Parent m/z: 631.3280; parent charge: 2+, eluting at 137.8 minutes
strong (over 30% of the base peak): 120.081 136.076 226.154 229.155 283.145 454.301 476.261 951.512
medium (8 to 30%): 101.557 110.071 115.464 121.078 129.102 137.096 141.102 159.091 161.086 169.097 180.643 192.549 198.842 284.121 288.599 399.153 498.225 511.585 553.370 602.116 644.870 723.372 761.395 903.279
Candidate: FYPADDVPKPL
ID confidence: moderate, 80%
Other possibilities: other, very low, 20%
Precursor neutral mass: 1260.641 Da
Ion assignments: y2 (229.155), y4 (454.301), y5 (553.370), y9 (951.512), y9++ (476.261), a2 (283.145), internal PA-CO (141.102), internal PA (169.097), internal PK (226.154), internal PAD (284.121), internal PADD (399.153), imm(F) (120.081), imm(Y) (136.076)

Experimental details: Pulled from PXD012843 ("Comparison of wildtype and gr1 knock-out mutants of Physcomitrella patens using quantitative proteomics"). The sample was obtained from Physcomitrium patens. Sample conditions: material: protonema; treatment: high light; time: 1 h; mixed genotypes: wild type background (plastid roGFP2 sensor line) and gr1 knockout. Digestion enzyme: trypsin. Peptides were fragmented with HCD and the spectra were recorded on Q Exactive.